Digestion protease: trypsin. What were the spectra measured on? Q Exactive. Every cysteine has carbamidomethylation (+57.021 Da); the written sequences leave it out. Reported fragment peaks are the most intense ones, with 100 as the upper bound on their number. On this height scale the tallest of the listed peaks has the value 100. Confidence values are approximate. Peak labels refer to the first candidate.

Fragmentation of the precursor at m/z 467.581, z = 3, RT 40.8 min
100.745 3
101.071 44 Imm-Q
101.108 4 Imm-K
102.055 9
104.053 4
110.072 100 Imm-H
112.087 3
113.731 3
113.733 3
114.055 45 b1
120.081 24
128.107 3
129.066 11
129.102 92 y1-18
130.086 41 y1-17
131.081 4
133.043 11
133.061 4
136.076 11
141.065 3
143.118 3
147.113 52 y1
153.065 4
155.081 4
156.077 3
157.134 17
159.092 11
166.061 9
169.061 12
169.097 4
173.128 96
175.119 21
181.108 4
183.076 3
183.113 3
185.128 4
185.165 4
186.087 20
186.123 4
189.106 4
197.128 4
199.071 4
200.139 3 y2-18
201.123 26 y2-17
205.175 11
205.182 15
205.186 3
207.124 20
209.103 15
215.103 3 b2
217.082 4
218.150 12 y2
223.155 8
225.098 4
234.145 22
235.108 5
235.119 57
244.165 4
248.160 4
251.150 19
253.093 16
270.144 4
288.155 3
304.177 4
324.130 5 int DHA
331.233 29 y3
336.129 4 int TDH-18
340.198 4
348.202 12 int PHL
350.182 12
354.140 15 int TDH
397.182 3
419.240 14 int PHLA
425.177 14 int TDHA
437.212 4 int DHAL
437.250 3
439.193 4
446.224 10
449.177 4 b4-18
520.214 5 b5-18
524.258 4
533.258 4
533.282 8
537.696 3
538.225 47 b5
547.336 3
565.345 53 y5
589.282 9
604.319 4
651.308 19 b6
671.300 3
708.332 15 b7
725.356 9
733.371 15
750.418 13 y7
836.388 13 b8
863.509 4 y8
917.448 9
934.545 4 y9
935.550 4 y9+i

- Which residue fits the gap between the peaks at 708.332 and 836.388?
  They sit 128.056 apart, and that matches glutamine (Q) (residue mass 128.059).

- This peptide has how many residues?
  Peptide length = 13 residues.

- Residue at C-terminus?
  Lysine (K).

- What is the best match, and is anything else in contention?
  [+42.0106]-ATDHALGQPHLAK (prob. 99%)

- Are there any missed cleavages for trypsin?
  No.

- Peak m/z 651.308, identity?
  What appears at m/z 651.308 is b6, namely the first 6 residues (ATDHAL), charge 1+.